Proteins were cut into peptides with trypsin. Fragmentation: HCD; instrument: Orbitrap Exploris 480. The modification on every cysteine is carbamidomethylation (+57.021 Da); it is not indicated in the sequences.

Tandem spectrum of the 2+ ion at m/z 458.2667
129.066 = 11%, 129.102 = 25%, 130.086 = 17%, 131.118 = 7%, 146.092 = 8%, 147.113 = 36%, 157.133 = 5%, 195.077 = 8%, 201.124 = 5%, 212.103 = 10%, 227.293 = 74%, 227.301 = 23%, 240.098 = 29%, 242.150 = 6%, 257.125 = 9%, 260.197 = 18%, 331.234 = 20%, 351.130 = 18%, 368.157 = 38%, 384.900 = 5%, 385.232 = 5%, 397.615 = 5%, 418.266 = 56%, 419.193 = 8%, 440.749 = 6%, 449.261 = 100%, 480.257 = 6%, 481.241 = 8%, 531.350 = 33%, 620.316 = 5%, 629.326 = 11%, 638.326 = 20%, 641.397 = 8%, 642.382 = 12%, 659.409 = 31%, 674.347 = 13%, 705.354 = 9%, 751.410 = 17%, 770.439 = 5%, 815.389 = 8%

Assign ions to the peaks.
147.113: y1, 260.197: y2, 331.234: y3, 418.266: y4, 531.350: y5, 659.409: y6, 257.125: b2, 129.102: y1-H2O, 130.086: y1-NH3, 201.124: y4-NH3²⁺, 641.397: y6-H2O, 642.382: y6-NH3, 770.439: y7-NH3, 385.232: y7-H2O²⁺, 240.098: b2-NH3, 368.157: b3-NH3, 480.257: b4-H2O, 481.241: b4-NH3, 638.326: b6-H2O, 751.410: b7-H2O, 449.261: p-H2O²⁺, 242.150: int QL

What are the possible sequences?
- QQQLSALK, probability 99%

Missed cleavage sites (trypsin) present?
The peptide contains none.

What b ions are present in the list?
b2.

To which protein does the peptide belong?
Myosin-10 (MYH10, P35580), residues 810 to 817.